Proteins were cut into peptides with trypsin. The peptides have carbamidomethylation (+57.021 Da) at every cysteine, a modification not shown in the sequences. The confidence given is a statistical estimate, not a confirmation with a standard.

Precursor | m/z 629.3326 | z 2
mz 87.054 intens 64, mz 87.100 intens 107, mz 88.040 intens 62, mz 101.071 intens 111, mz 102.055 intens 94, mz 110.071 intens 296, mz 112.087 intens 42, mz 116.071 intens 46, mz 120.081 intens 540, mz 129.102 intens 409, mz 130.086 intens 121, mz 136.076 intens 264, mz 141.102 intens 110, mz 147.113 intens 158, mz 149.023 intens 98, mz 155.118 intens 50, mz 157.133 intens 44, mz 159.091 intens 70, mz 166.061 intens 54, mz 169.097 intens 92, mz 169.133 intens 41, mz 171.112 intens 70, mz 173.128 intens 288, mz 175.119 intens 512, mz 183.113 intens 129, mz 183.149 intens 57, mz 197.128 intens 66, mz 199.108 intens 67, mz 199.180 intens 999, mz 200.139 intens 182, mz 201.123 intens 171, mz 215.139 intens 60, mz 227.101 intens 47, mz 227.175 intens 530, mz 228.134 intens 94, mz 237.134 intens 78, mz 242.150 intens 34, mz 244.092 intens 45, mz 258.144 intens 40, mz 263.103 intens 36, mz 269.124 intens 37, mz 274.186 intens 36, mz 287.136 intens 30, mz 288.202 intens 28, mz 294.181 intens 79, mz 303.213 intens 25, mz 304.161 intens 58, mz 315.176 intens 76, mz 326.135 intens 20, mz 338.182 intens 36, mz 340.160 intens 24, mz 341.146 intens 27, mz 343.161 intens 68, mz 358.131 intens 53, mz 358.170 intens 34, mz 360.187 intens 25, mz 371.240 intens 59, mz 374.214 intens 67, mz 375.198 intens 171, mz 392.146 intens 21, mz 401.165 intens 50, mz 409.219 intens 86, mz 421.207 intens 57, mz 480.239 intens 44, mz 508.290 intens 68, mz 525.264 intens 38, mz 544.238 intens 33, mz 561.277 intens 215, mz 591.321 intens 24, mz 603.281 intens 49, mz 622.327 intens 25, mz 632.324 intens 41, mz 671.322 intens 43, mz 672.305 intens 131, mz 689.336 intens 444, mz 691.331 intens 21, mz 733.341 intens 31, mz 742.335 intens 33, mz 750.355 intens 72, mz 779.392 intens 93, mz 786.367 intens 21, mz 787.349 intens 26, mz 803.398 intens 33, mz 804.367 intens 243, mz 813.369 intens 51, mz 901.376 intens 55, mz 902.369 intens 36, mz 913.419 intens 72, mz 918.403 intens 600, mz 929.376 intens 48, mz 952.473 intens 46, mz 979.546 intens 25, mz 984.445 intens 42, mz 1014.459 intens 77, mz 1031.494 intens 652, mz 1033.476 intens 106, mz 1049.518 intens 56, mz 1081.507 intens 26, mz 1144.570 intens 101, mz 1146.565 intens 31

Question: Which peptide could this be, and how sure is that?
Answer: ILLNDQWAER
P(correct): 99%
Could also be: none found

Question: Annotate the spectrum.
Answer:
- 87.05: N immonium
- 88.04: D immonium
- 101.07: Q immonium
- 102.06: E immonium
- 112.09: R-NH3 immonium
- 159.09: W immonium
- 175.12: y1
- 199.18: a2
- 200.14: internal LN-CO
- 227.18: b2
- 228.13: internal LN
- 244.09: internal DQ
- 287.14: y2-NH3
- 304.16: y2
- 343.16: internal LND
- 358.17: y3-NH3
- 375.20: y3
- 561.28: y4
- 671.32: y5-H2O
- 672.31: y5-NH3
- 689.34: y5
- 804.37: y6
- 901.38: y7-NH3
- 918.40: y7
- 1014.46: y8-NH3
- 1031.49: y8
- 1144.57: y9

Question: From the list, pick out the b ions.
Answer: b2.

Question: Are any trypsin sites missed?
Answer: The peptide contains none.

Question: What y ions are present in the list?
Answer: y1, y2, y3, y4, y5, y6, y7, y8 and y9.

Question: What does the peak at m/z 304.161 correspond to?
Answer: You are looking at y2 at m/z 304.161, which corresponds to the last 2 residues (ER), charge 1+.